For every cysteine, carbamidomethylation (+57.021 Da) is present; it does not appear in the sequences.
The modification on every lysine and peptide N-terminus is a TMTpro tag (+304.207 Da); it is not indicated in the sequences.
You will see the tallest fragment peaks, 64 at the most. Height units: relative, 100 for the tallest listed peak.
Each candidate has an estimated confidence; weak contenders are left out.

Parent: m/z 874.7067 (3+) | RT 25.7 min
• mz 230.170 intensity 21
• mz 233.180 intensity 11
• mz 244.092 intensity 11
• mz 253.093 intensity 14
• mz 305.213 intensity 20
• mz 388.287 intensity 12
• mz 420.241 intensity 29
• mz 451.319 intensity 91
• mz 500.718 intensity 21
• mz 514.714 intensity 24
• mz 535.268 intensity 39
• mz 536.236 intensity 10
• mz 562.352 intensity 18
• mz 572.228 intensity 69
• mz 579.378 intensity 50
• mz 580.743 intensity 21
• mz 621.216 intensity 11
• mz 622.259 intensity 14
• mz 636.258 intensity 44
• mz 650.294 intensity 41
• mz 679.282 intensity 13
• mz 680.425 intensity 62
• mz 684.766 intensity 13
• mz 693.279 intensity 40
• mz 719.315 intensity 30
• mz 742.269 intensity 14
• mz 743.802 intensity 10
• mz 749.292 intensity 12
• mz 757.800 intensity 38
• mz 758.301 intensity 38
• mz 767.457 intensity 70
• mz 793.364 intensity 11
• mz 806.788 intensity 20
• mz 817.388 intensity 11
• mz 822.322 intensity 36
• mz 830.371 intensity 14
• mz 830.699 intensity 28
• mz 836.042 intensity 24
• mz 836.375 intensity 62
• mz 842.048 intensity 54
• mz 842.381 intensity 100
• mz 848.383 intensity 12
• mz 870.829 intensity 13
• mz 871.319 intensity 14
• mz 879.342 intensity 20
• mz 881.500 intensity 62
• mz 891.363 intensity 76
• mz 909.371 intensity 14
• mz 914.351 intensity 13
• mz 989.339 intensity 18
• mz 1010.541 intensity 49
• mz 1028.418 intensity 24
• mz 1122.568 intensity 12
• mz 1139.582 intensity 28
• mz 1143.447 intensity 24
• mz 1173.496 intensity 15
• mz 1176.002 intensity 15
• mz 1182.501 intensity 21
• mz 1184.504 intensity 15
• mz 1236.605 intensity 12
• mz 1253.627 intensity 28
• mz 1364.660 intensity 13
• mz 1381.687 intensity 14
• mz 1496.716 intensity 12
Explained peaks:
451.319  y1
579.378  y2
680.425  y3
767.457  y4
881.500  y5
1010.541  y6
1139.582  y7
1253.627  y8
1381.687  y9
1496.716  y10
817.388  y11^2
420.241  b1
535.268  b2
650.294  b3
989.339  b6
621.216  b8^2
742.269  b10^2
806.788  b11^2
562.352  y2-17
1122.568  y7-17
1236.605  y8-17
1364.660  y9-17
719.315  b4-98
891.363  b6-98
1028.418  b7-98
514.714  b7-98^2
1143.447  b8-98
572.228  b8-98^2
636.258  b9-98^2
693.279  b10-98^2
757.800  b11-98^2
822.322  b12-98^2
879.342  b13-98^2
842.048  p-98^3
244.092  internal DQ
253.093  internal DH
305.213  tag ion
758.301  b11-98^2 M+1
842.381  p-98^3 M+1
Sequence: DDDS[+79.9663]GDHDQNEENSTQK
Confidence in the match: very high
Alternative assignments: none
Mods: phosphorylation on S4
Chemical formula: C88[13C]14H159N26[15N]4O48P
Theoretical neutral mass: 2621.1012 Da
Precursor error: -1.1 ppm
Backbone bonds with an ion: 14 of 16
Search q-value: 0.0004
From protein: Eukaryotic translation initiation factor 4E type 2 (EIF4E2, O60573)
Position in protein: 10-26
Protein's organism: Homo sapiens
Residues whose order the peaks leave open: S4-D6

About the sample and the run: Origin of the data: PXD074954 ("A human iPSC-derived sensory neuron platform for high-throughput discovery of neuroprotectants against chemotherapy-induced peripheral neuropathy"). Material from Homo sapiens was analysed. Sample conditions: run type: fraction series; extract: Fe-NTA phosphopeptide enrichment; fraction: 17. Protein digestion was performed with trypsin. The instrument was Orbitrap Ascend, and the fragmentation method was HCD.